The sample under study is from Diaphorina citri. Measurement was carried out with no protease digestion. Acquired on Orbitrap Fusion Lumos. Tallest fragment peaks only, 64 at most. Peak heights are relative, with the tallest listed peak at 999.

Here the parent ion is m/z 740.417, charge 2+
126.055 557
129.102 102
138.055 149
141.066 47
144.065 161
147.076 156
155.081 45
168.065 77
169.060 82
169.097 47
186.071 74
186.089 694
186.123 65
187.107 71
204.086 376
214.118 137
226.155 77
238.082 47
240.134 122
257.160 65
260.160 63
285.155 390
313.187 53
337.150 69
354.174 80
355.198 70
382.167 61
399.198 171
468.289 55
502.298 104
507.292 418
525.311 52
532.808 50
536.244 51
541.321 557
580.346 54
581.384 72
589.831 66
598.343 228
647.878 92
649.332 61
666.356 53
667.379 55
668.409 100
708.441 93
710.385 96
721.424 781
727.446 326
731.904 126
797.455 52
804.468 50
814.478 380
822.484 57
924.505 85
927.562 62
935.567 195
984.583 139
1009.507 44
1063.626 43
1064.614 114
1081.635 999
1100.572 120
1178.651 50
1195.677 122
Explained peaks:
y1	147.076
y2	260.160
y4	502.298
y6	727.446
y7	814.478
y8	927.562
y9	984.583
y10	1081.635
y10^2	541.321
y11	1195.677
y11^2	598.343
y12^2	647.878
b2	186.089
b3	285.155
b4	399.198
b7	666.356
b13^2	667.379
y7-17	797.455
y10-18	1063.626
y10-17	1064.614
y10-17^2	532.808
y11-17	1178.651
y11-17^2	589.831
b2-17	169.060
b6-17	536.244
b7-17	649.332
a3	257.160
precursor-17^2	731.904
int PG	155.081
int NV-28	186.123
int NV	214.118
int PK	226.155
int SPK	313.187
int PGIS	355.198
int PKKN	468.289
int PGISPK	580.346
Candidate sequences:
1. ANVNPGISPKKNLQ - 99%
Modified residues: none
Molecular formula: C64H110N20O20
Matched intensity: 58%
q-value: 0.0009
Observed mass: 1478.819 Da
Order not fixed by the main ion series: A1-N2, P9-K10, K11-N12